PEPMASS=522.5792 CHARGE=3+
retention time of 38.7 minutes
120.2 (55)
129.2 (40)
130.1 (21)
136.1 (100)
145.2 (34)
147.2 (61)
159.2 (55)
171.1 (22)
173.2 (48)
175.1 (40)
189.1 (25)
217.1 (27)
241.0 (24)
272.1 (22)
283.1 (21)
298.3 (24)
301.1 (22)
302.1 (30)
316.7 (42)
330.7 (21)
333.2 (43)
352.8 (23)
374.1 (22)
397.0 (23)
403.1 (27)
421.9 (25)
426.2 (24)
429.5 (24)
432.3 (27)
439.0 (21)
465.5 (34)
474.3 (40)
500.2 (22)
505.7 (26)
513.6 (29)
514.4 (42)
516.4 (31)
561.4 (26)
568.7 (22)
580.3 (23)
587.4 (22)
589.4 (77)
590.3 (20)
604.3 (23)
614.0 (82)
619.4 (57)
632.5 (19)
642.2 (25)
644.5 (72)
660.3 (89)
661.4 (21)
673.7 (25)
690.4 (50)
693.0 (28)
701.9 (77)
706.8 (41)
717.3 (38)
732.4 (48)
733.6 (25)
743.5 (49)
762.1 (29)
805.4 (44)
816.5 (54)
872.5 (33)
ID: YGRPDATDEEVWK, probability 0.99
Share of listed intensity explained: 39%
Bond coverage: 12 of 12
Observed mass: 1564.716 Da
Order not fixed by the main ion series: none
Fragment ions: 129.2 (y_1-H2O) | 136.1 (immonium Y) | 147.2 (y_1) | 159.2 (immonium W) | 189.1 (b_3²⁺) | 330.7 (b_6²⁺) | 333.2 (y_2) | 403.1 (y_6²⁺) | 432.3 (y_3) | 439.0 (b_8²⁺) | 474.3 (b_4) | 561.4 (y_4) | 589.4 (b_5) | 590.3 (b_5 M+1) | 660.3 (b_6) | 661.4 (b_6 M+1) | 673.7 (y_11²⁺) | 690.4 (y_5) | 693.0 (y_12-H2O²⁺) | 701.9 (y_12²⁺) | 805.4 (y_6)

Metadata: This sample is of Methylorubrum extorquens PA1 origin. Sample details: strain: PA1; material: bacterial cells. The peptides come from proteins digested with trypsin. Mass spectrometer: Orbitrap Fusion. Fragmentation method: HCD. Fragments were measured at unit resolution, so match them within 0.5 m/z.